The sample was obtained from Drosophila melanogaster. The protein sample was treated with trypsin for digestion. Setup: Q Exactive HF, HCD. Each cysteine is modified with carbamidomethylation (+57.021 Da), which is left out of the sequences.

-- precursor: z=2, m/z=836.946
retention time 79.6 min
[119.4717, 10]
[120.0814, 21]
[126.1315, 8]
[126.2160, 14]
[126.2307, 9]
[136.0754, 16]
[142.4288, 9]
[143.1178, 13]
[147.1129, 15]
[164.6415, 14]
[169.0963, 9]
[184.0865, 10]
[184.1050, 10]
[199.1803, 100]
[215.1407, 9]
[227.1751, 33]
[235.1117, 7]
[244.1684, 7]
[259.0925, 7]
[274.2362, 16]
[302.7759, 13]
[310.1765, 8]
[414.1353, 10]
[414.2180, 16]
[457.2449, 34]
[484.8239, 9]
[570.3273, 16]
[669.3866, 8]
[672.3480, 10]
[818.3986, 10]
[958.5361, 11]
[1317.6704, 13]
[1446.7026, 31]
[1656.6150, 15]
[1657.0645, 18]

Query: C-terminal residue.
Residue: lysine (K).

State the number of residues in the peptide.
The peptide is 14 residues long.

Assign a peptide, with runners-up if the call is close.
1. IIEDTDFVAVLFYK	almost certain, 99%

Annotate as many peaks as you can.
imm(F)	120.0814
imm(Y)	136.0754
y1	147.1129
a2	199.1803
b2	227.1751
y2	310.1765
y3	457.2449
y4	570.3273
y5	669.3866
y11	1317.6704
y12	1446.7026

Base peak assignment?
What appears at m/z 199.1803 is a2, namely the first 2 residues (II), charge 1+, minus CO.

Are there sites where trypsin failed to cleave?
No site was missed.

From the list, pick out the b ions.
b2.

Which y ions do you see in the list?
y1, y2, y3, y4, y5, y11 and y12.